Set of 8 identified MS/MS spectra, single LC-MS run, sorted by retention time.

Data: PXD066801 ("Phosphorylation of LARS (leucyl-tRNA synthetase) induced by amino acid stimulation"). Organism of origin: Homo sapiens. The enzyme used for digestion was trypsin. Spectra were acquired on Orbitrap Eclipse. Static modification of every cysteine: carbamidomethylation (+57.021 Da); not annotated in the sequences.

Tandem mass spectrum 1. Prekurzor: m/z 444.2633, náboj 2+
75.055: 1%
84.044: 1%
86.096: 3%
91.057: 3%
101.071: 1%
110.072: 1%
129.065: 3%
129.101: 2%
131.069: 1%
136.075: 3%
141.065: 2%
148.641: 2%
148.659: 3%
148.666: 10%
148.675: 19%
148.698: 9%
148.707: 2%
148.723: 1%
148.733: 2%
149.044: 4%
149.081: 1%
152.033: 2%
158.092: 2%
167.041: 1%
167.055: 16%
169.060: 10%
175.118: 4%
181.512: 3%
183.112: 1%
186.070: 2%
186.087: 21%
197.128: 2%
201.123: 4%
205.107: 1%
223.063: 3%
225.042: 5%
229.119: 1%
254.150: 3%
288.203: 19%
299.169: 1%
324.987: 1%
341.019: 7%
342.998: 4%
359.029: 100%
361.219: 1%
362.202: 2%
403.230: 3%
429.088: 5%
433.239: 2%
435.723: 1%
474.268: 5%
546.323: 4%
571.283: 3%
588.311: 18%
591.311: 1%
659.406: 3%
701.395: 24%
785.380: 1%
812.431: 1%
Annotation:
y3: 362.20
y4: 433.24
y5: 546.32
y6: 659.41
b2: 229.12
y1-H2O: 129.10
a2: 201.12
immonium E-H2O: 84.04
immonium L/I: 86.10
immonium Q: 101.07
Putative peptide: EVLLASQK
Confidence: very likely, 90%
Precursor error: -0.4 ppm; Intensity explained: 6%; Order not fixed by the main ion series: E1-V2, S6-K8

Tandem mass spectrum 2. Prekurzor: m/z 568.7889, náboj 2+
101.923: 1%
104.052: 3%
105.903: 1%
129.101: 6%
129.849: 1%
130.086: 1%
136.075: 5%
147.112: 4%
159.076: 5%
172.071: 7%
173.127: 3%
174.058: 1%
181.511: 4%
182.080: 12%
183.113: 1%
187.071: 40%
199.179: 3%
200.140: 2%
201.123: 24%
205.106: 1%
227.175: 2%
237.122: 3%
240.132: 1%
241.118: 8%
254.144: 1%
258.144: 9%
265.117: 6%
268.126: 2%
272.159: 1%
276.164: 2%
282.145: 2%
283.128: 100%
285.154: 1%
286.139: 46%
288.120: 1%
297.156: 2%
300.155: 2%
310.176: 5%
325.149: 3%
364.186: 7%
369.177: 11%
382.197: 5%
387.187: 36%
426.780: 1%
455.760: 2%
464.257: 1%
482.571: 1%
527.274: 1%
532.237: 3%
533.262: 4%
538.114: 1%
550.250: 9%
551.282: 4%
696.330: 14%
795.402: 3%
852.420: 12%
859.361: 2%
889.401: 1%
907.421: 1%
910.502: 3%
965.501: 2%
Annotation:
y2: 276.16
y4: 533.26
y5: 696.33
y6: 795.40
y7: 852.42
y8: 965.50
b2: 172.07
b3: 285.15
b3-NH3: 268.13
b4-NH3: 325.15
immonium Y: 136.08
Putative peptide: GNLGVYQETR
Confidence: very likely, 90%
Precursor error: +0.9 ppm; Intensity explained: 12%; Order not fixed by the main ion series: G1-N2, Q7-E8, T9-R10

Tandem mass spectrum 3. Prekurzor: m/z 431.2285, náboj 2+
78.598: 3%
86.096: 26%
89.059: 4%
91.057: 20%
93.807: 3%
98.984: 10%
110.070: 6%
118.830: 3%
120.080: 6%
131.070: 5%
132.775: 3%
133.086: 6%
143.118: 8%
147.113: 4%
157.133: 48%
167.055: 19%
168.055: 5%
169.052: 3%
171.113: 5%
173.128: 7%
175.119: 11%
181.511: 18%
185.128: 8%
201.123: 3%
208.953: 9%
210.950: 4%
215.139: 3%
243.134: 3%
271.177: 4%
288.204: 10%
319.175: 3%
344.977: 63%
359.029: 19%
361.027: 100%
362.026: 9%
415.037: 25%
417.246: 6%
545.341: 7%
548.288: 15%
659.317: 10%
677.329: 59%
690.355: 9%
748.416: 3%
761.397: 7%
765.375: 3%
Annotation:
y1: 175.12
y2: 288.20
y3: 417.25
y4: 548.29
y5: 677.33
b2: 185.13
y2-NH3: 271.18
y5-H2O: 659.32
a2: 157.13
immonium L/I: 86.10
Putative peptide: AIEMELR
Confidence: near certain, 99%
Precursor error: -0.2 ppm; Intensity explained: 33%; Order not fixed by the main ion series: A1-I2

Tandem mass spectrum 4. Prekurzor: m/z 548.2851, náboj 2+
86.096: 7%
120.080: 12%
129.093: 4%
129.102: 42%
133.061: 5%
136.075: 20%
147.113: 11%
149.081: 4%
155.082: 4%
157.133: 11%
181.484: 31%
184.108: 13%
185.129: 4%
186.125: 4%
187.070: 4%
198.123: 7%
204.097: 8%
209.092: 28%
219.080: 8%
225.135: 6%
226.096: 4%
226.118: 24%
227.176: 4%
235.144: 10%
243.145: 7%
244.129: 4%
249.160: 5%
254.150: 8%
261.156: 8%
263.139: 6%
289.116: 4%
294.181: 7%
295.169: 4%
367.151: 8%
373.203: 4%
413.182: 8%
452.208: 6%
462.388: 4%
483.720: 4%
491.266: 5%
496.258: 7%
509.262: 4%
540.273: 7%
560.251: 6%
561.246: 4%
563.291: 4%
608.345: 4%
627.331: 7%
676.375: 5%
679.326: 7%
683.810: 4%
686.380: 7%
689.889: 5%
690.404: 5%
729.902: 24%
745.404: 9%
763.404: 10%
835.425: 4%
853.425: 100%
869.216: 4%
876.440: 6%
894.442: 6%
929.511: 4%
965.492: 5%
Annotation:
y1: 147.11
y2: 294.18
y4: 627.33
y6: 853.43
y7++: 491.27
b2: 243.15
y1-H2O: 129.10
b2-H2O: 225.14
b2-NH3: 226.12
int. PEW: 413.18
int. PEWF: 560.25
immonium F: 120.08
Putative peptide: NKPEWFFK
Confidence: near certain, 98%
Precursor error: +0.7 ppm; Intensity explained: 38%; Order not fixed by the main ion series: P3-E4, W5-F6

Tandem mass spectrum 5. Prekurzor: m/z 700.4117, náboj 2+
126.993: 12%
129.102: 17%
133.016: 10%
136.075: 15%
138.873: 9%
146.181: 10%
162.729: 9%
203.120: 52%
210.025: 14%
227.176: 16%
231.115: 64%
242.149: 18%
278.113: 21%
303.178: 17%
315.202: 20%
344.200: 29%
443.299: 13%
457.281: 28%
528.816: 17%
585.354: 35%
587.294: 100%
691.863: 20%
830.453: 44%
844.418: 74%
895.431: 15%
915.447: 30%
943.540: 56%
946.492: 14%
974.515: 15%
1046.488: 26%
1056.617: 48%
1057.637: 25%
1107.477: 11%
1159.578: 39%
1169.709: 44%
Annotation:
y3: 315.20
y4: 443.30
y7: 830.45
y8: 943.54
y9: 1056.62
y9++: 528.82
y10: 1169.71
y10++: 585.35
b2: 231.12
b3: 344.20
b4: 457.28
y1-H2O: 129.10
a2: 203.12
int. IL: 227.18
Putative peptide: MVILLCNLKPAK
Confidence: near certain, 99%
Precursor error: -0.2 ppm; Intensity explained: 49%; Order not fixed by the main ion series: M1-V2, C6-L8, P10-K12

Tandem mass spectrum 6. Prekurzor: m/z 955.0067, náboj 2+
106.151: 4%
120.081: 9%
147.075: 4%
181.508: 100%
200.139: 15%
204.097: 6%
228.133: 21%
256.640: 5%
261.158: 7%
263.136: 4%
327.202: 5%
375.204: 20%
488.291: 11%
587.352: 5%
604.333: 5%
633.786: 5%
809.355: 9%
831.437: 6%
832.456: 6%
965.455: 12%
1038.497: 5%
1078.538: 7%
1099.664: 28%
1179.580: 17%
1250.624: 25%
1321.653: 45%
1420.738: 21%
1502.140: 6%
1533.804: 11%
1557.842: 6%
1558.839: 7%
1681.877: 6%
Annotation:
y14: 1681.88
b2: 228.13
b3: 375.20
b4: 488.29
b11: 1321.65
b12: 1420.74
a2: 200.14
immonium F: 120.08
Putative peptide: VQFLDDSQKIFVVDQK
Confidence: very likely, 90%
Precursor error: -0.2 ppm; Intensity explained: 34%; Order not fixed by the main ion series: V1-Q2, D5-F11, V13-K16

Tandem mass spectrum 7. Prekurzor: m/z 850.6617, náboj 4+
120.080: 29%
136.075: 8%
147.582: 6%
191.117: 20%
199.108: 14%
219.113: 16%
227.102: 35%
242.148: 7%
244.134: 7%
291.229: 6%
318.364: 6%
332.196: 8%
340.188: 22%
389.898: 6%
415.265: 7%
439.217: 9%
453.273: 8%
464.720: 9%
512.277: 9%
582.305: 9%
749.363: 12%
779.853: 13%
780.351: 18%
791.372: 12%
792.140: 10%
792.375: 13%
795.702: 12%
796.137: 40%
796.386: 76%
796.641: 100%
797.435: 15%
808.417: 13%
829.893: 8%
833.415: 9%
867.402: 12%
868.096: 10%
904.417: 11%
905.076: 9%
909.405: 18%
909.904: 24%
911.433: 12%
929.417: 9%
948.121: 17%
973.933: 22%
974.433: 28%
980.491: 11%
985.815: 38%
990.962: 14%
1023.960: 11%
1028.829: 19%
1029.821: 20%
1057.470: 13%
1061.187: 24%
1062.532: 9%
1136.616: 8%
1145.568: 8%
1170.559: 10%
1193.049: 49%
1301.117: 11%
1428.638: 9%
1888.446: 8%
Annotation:
y6: 791.37
y7++: 464.72
y8: 1057.47
y9: 1170.56
y12++: 779.85
y14++: 909.41
y15++: 973.93
y19++: 1193.05
y19+++: 795.70
y23+++: 948.12
y24+++: 985.82
y25+++: 1028.83
y26+++: 1061.19
y26++++: 796.14
b2: 219.11
a2: 191.12
int. PEL: 340.19
int. PELL: 453.27
immonium F: 120.08
y12++ 13C: 780.35
y26++++ 13C: 796.39
y26++++ 13C2: 796.64
y14++ 13C: 909.90
y15++ 13C: 974.43
Putative peptide: FAPELLESKPEIVECVMEQLEHMEENLR
Confidence: very likely, 90%
Precursor error: -0.6 ppm; Intensity explained: 62%; Order not fixed by the main ion series: F1-A2, L6-K9, P10-V13, C15-V16, M17-Q19, M23-R28

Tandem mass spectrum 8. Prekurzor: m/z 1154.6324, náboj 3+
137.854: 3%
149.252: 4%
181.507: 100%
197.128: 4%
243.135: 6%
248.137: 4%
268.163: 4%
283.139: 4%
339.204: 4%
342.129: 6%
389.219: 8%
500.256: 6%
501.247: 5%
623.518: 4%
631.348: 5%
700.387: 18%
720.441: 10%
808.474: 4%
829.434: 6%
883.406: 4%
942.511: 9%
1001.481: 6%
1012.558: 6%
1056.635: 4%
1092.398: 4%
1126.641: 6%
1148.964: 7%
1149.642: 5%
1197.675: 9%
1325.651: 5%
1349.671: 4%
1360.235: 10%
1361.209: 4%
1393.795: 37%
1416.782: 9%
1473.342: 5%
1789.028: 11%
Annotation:
y6: 700.39
y7: 829.43
y8: 942.51
y10: 1126.64
y11: 1197.68
y13: 1393.80
y17: 1789.03
b3: 389.22
b5: 631.35
b11: 1349.67
b4-H2O: 500.26
b8-NH3: 1001.48
a2: 248.14
prec-NH3+++: 1148.96
int. PQG: 283.14
int. PVAA: 339.20
int. EPD: 342.13
int. LLNC: 501.25
Putative peptide: QFLELLNCLMSPVKPQGIPVAALLEPDEVLK
Confidence: very likely, 90%
Precursor error: +1.2 ppm; Intensity explained: 44%; Order not fixed by the main ion series: Q1-L3, E4-L5, L6-S11, P12-K14, P15-I18, P19-V20, A22-L23, P26-K31